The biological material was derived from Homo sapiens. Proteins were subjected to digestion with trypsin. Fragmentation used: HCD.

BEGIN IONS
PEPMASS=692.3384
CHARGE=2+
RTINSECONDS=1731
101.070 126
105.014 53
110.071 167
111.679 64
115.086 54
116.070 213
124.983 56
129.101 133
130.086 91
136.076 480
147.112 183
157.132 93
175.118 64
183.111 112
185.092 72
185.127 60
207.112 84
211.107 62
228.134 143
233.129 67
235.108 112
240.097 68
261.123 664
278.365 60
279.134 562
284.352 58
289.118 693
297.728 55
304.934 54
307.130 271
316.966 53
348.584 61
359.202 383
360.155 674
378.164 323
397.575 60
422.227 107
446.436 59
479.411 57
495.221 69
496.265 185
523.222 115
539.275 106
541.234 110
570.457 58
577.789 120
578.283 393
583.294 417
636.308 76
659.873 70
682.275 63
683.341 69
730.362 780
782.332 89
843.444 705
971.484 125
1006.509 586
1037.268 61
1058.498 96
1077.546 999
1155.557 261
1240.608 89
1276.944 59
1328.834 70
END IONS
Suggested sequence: [Acetyl]-TYAYLFSHPSR
Conf.: 0.99
Precursor mass error: +0.3 ppm
Bond coverage: 9 of 10
Precursor neutral mass: 1382.662 Da
Residues whose order the peaks leave open: P9-S10
Labelled peaks:
110.071  immonium H
116.070  a1
136.076  immonium Y
175.118  y1
185.092  internal PS
207.112  internal YA-CO
235.108  internal YA
279.134  a2
289.118  b2-H2O
307.130  b2
359.202  y3
360.155  b3-H2O
378.164  b3
422.227  y7++
496.265  y4
523.222  b4-H2O
539.275  y9++
541.234  b4
583.294  y5
636.308  b5-H2O
683.341  prec-H2O++
730.362  y6
843.444  y7
1006.509  y8
1077.546  y9
1240.608  y10